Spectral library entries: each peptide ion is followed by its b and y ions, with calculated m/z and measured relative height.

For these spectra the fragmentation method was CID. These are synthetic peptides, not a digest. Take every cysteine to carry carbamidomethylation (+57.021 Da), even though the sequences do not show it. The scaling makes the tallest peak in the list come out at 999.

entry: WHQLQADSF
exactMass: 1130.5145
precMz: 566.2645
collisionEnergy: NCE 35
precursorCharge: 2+
m_z: [166.086, 253.118, 324.146, 347.177, 368.145, 439.182, 440.209, 452.204, 483.725, 680.325, 693.347, 764.384, 808.384, 879.411, 966.443]
RelativeIntensity: [118, 452, 207, 19, 138, 242, 144, 221, 999, 53, 830, 516, 56, 734, 346]
ion: ["y1", "y2", "b2", "b5++", "y3", "y4", "b7++", "b3", "b8++", "y6", "b5", "b6", "y7", "b7", "b8"]

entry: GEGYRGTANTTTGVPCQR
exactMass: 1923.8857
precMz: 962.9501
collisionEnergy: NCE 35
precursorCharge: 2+
m_z: [303.178, 407.156, 453.707, 463.208, 510.251, 554.755, 560.261, 563.257, 567.272, 605.278, 620.279, 633.789, 653.314, 659.329, 681.825, 683.323, 716.351, 721.326, 731.850, 759.876, 792.363, 811.865, 817.398, 841.407, 869.918, 875.894, 906.406, 918.446, 934.439, 1007.454, 1019.494, 1108.502, 1133.537, 1204.574, 1209.549, 1266.571, 1305.622, 1362.643, 1365.639, 1462.692, 1622.723, 1681.807, 1750.781]
RelativeIntensity: [6, 5, 2, 6, 2, 1, 214, 42, 1, 2, 7, 2, 1, 27, 1, 1, 62, 10, 3, 8, 10, 2, 50, 12, 999, 3, 27, 70, 7, 13, 44, 10, 42, 42, 17, 34, 27, 137, 247, 1, 8, 1, 27]
ion: ["y2", "b4", "b9++", "y3", "y9++", "b11++", "y4", "b5", "y10++", "b12++", "b6", "b13++", "y12++", "y5", "y13++", "b14++", "y6", "b7", "b15++", "y14++", "b8", "b16++", "y7", "y15++", "y16++", "b17++", "b9", "y8", "y17++", "b10", "y9", "b11", "y10", "y11", "b12", "b13", "y12", "y13", "b14", "b15", "b16", "y15", "b17"]

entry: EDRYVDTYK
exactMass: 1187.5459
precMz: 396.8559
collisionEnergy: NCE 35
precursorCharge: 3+
m_z: [147.113, 155.592, 201.093, 206.116, 245.077, 263.629, 282.624, 313.163, 332.158, 389.672, 394.695, 401.178, 411.224, 440.196, 472.745, 521.727, 526.251, 530.259, 564.241, 625.319, 663.310, 778.337, 788.383, 879.384]
RelativeIntensity: [16, 1, 5, 16, 6, 113, 9, 48, 35, 5, 1, 1, 130, 4, 8, 11, 999, 12, 8, 26, 3, 1, 1, 1]
ion: ["y1", "y2++", "b3++", "y3++", "b2", "y4++", "b4++", "y5++", "b5++", "b6++", "y6++", "b3", "y3", "b7++", "y7++", "b8++", "y4", "y8++", "b4", "y5", "b5", "b6", "y6", "b7"]

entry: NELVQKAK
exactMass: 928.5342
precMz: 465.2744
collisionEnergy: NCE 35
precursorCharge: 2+
m_z: [147.113, 218.150, 244.093, 287.190, 343.732, 346.245, 357.177, 392.222, 408.253, 474.303, 573.372, 584.304, 686.456, 712.399, 783.436, 815.499]
RelativeIntensity: [44, 70, 424, 3, 48, 85, 477, 22, 198, 229, 693, 35, 999, 26, 162, 33]
ion: ["y1", "y2", "b2", "y5++", "y6++", "y3", "b3", "b7++", "y7++", "y4", "y5", "b5", "y6", "b6", "b7", "y7"]

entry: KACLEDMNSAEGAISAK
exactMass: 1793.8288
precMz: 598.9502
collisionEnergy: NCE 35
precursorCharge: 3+
m_z: [200.139, 218.150, 245.155, 305.182, 338.187, 359.165, 360.170, 373.706, 417.222, 418.266, 424.686, 473.254, 474.243, 481.707, 489.303, 525.223, 539.763, 546.325, 560.742, 602.297, 625.263, 653.774, 661.798, 675.367, 689.292, 717.324, 718.340, 745.834, 746.404, 789.350, 798.356, 824.869, 833.436, 833.874, 848.364, 947.479, 962.407, 1049.439, 1078.520, 1120.476, 1249.519, 1306.540, 1322.589, 1377.577]
RelativeIntensity: [13, 37, 14, 280, 30, 5, 40, 69, 95, 141, 28, 114, 138, 93, 111, 316, 37, 999, 362, 31, 442, 78, 27, 935, 102, 165, 74, 172, 551, 133, 20, 72, 147, 147, 145, 61, 145, 61, 2, 39, 6, 1, 1, 3]
ion: ["b2", "y2", "y5++", "y3", "y7++", "b6++", "b3", "y8++", "y9++", "y4", "b7++", "b4", "y10++", "b8++", "y5", "b9++", "y11++", "y6", "b10++", "b5", "b11++", "b12++", "y13++", "y7", "b13++", "b6", "y14++", "b14++", "y8", "b15++", "y15++", "b16++", "y9", "y16++", "b7", "y10", "b8", "b9", "y11", "b10", "b11", "b12", "y13", "b13"]

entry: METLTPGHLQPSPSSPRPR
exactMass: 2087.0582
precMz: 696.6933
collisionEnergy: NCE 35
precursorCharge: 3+
m_z: [261.090, 263.166, 272.172, 306.682, 350.198, 362.138, 398.725, 428.273, 442.241, 475.222, 490.747, 490.767, 525.326, 554.776, 554.797, 576.270, 603.303, 611.339, 612.358, 646.819, 673.323, 708.379, 730.344, 756.905, 796.442, 807.429, 863.971, 867.403, 883.474, 908.954, 914.495, 979.016, 980.487, 980.527, 1108.546, 1108.586, 1221.670, 1292.630]
RelativeIntensity: [52, 1, 4, 3, 2, 45, 14, 4, 6, 9, 71, 71, 6, 29, 29, 52, 2, 48, 13, 29, 3, 31, 3, 999, 13, 351, 192, 7, 5, 8, 630, 130, 42, 42, 19, 19, 1, 3]
ion: ["b2", "y4++", "y2", "y5++", "y6++", "b3", "y7++", "y3", "y8++", "b4", "b9++", "y9++", "y4", "b10++", "y10++", "b5", "b11++", "y11++", "y5", "b12++", "b6", "y13++", "b7", "y14++", "y7", "y15++", "y16++", "b8", "y8", "b17++", "y17++", "y18++", "b9", "y9", "b10", "y10", "y11", "b12"]

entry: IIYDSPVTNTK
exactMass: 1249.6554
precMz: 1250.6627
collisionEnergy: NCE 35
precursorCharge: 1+
m_z: [362.203, 390.239, 463.251, 505.266, 562.320, 592.298, 659.372, 689.350, 746.404, 788.419, 861.431, 889.467, 1003.509, 1024.495, 1104.557, 1137.579]
RelativeIntensity: [19, 6, 269, 22, 51, 72, 605, 38, 999, 111, 160, 60, 74, 412, 92, 39]
ion: ["y3", "b3", "y4", "b4", "y5", "b5", "y6", "b6", "y7", "b7", "y8", "b8", "b9", "y9", "b10", "y10"]

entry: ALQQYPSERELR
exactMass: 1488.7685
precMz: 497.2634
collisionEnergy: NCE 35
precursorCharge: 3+
m_z: [175.119, 185.128, 287.177, 288.203, 313.187, 351.698, 395.214, 417.246, 441.246, 443.741, 525.272, 537.272, 573.347, 589.302, 601.794, 604.309, 653.331, 658.336, 701.362, 702.389, 709.873]
RelativeIntensity: [3, 73, 2, 19, 38, 2, 10, 1, 24, 180, 215, 1, 2, 460, 12, 38, 999, 1, 3, 2, 5]
ion: ["y1", "b2", "y4++", "y2", "b3", "y5++", "y6++", "y3", "b4", "y7++", "y8++", "b9++", "y4", "y9++", "b10++", "b5", "y10++", "b11++", "b6", "y5", "y11++"]

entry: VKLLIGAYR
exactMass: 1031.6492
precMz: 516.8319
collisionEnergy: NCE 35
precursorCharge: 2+
m_z: [175.119, 227.673, 228.171, 284.215, 290.166, 338.182, 341.255, 348.244, 403.250, 409.219, 429.776, 454.339, 466.241, 467.298, 567.423, 579.325, 624.444, 692.409, 695.481, 805.493, 858.545, 933.588]
RelativeIntensity: [9, 10, 208, 32, 1, 31, 120, 1, 4, 39, 1, 112, 428, 304, 206, 384, 25, 420, 24, 999, 23, 3]
ion: ["y1", "b4++", "b2", "b5++", "y5++", "y2", "b3", "b7++", "y7++", "y3", "b8++", "b4", "y4", "y8++", "b5", "y5", "b6", "y6", "b7", "y7", "b8", "y8"]

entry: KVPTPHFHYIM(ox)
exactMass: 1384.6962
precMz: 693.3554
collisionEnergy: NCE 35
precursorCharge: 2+
m_z: [228.171, 262.166, 279.137, 325.223, 404.229, 426.271, 432.197, 442.201, 480.723, 523.324, 531.247, 554.290, 579.774, 610.832, 629.308, 660.383, 726.328, 807.451, 863.387, 944.510, 960.440, 1061.487, 1107.573, 1158.540, 1220.657, 1257.609]
RelativeIntensity: [42, 10, 84, 17, 2, 84, 10, 60, 212, 41, 20, 114, 702, 999, 649, 161, 46, 137, 39, 87, 213, 29, 110, 406, 127, 99]
ion: ["b2", "b5++", "y2", "b3", "b7++", "b4", "y6++", "y3", "y7++", "b5", "y8++", "b9++", "y9++", "b10++", "y10++", "b6", "y5", "b7", "y6", "b8", "y7", "y8", "b9", "y9", "b10", "y10"]

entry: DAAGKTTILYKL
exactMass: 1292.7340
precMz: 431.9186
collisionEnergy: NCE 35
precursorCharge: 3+
m_z: [132.102, 187.071, 212.134, 222.116, 258.108, 260.197, 268.676, 272.640, 315.130, 323.164, 325.218, 375.742, 379.706, 423.260, 426.265, 436.248, 443.225, 490.313, 517.779, 518.824, 536.344, 544.273, 554.342, 581.827, 589.861, 645.320, 649.428, 750.476, 758.404, 851.524, 871.488, 1034.552, 1036.640]
RelativeIntensity: [22, 106, 4, 1, 31, 8, 113, 2, 3, 11, 31, 157, 69, 145, 1, 5, 5, 6, 2, 242, 262, 10, 999, 255, 7, 69, 16, 7, 61, 1, 3, 4, 1]
ion: ["y1", "b2", "y3++", "b5++", "b3", "y2", "y4++", "b6++", "b4", "b7++", "y5++", "y6++", "b8++", "y3", "y7++", "b9++", "b5", "y8++", "b10++", "y9++", "y4", "b6", "y10++", "b11++", "y11++", "b7", "y5", "y6", "b8", "y7", "b9", "b10", "y9"]

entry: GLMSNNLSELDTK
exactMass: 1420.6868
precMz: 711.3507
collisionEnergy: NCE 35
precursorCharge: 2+
m_z: [248.160, 302.153, 363.187, 389.185, 403.219, 460.240, 476.271, 503.228, 517.262, 560.778, 605.314, 617.271, 626.298, 682.840, 692.346, 730.355, 805.430, 817.387, 919.473, 946.430, 1033.516, 1059.514, 1120.548, 1174.541, 1251.589, 1275.589, 1364.673]
RelativeIntensity: [94, 25, 112, 36, 1, 2, 140, 19, 6, 39, 103, 94, 999, 47, 431, 41, 162, 16, 225, 47, 248, 70, 371, 142, 61, 24, 1]
ion: ["y2", "b3", "y3", "b4", "y7++", "y8++", "y4", "b5", "y9++", "y10++", "y5", "b6", "y11++", "y12++", "y6", "b7", "y7", "b8", "y8", "b9", "y9", "b10", "y10", "b11", "y11", "b12", "y12"]

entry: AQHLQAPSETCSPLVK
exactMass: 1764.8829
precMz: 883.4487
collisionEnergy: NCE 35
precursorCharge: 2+
m_z: [246.181, 337.162, 359.265, 417.217, 450.246, 456.318, 467.239, 510.755, 532.262, 543.350, 559.282, 578.305, 594.800, 612.277, 649.342, 655.793, 703.381, 704.320, 715.371, 746.394, 760.862, 783.901, 804.428, 810.396, 833.426, 847.930, 933.471, 962.469, 1020.503, 1063.517, 1117.556, 1188.593, 1223.547, 1310.579, 1316.651, 1407.632, 1429.736, 1520.716, 1566.794, 1619.785]
RelativeIntensity: [1, 109, 4, 2, 153, 53, 21, 3, 4, 39, 4, 194, 4, 3, 513, 8, 27, 48, 16, 18, 46, 652, 77, 106, 8, 30, 19, 53, 34, 27, 999, 513, 20, 55, 291, 2, 128, 18, 16, 35]
ion: ["y2", "b3", "y3", "b8++", "b4", "y4", "y8++", "y9++", "b10++", "y5", "y10++", "b5", "y11++", "b11++", "b6", "b12++", "y6", "b13++", "y13++", "b7", "b14++", "y14++", "y7", "b15++", "b8", "y15++", "y8", "b9", "y9", "b10", "y10", "y11", "b11", "b12", "y12", "b13", "y13", "b14", "y14", "b15"]